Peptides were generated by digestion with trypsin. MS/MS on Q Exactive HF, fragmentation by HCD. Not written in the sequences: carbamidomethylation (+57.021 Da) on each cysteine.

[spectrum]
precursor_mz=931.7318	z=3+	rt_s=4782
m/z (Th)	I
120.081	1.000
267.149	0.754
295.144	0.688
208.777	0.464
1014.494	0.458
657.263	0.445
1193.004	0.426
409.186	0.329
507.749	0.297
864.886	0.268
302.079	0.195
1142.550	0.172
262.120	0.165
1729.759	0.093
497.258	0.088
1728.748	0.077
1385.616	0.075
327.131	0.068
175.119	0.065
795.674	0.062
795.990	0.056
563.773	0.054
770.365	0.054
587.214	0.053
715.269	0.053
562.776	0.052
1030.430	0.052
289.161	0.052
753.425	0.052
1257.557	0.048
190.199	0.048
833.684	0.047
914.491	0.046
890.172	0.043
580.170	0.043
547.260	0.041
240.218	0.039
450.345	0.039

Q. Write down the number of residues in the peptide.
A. The peptide is 23 residues long.

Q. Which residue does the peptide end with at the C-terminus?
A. Arginine, i.e. R.

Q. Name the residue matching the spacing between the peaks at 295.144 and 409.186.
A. Subtraction gives 114.042, which matches the residue mass of asparagine (N) (114.043).

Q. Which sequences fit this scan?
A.
  FFNPDNTNDPMDQDQPFICHANR - 0.99

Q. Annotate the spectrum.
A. 120.081 -> F immonium; 175.119 -> y1; 262.120 -> internal-FN; 267.149 -> a2; 289.161 -> y2; 295.144 -> b2; 327.131 -> internal-NPD; 409.186 -> b3; 497.258 -> y4; 507.749 -> y8²⁺; 587.214 -> internal-PMDQD; 715.269 -> internal-PMDQDQ; 770.365 -> y6; 795.674 -> y20³⁺; 833.684 -> y21³⁺; 864.886 -> y14²⁺; 1014.494 -> y8; 1142.550 -> y9; 1193.004 -> y20²⁺; 1257.557 -> y10; 1385.616 -> y11; 1728.748 -> y14; 1729.759 -> y14 M+1